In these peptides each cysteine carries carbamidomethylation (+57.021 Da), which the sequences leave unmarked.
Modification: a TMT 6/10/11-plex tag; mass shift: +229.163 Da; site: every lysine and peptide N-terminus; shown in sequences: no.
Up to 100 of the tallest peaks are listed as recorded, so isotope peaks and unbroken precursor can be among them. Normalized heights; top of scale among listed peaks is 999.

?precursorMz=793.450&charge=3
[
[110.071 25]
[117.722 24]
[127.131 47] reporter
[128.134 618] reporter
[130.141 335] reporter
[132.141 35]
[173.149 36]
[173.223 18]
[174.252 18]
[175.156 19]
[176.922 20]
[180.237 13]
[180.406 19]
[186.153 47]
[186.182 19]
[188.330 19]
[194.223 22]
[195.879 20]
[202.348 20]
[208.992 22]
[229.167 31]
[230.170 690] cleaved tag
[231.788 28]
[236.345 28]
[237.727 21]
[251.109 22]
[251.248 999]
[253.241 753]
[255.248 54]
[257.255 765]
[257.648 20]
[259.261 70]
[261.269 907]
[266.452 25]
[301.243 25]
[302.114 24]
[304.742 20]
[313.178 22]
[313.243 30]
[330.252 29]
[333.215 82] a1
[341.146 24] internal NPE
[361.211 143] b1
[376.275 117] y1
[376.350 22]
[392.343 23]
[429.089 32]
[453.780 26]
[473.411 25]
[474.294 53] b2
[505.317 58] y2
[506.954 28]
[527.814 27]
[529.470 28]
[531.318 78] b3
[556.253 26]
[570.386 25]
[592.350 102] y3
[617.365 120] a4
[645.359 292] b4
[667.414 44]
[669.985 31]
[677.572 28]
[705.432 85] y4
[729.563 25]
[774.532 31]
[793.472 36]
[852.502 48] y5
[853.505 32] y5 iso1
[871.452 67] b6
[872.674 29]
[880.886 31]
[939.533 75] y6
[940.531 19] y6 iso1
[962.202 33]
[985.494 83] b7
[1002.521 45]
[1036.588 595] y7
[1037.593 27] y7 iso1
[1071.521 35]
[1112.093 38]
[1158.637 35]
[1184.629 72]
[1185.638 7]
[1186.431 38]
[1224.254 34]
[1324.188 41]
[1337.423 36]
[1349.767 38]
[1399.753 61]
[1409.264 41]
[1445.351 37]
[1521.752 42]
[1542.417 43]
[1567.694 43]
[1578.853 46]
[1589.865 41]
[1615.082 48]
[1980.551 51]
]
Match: MLGNPENKPSFLSEK
Probability correct: 99%
Next best: nothing close
Elemental formula: C98[13C]12H179N22[15N]3O30S
Theoretical neutral mass: 2377.3284 Da
Cleavages seen: 13 of 14
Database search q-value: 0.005
Source protein: NCK-associated protein 1 (MGAL_10B018105, A0A8B6H369)
Organism: Mytilus galloprovincialis
Observed mass: 2377.328 Da
Peptide ends: one end was not made by the enzyme
Order taken from the database: P5-E6

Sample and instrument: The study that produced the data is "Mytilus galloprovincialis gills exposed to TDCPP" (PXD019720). The analysed material came from Mytilus galloprovincialis. Protease: trypsin. Recorded on LTQ Orbitrap Elite.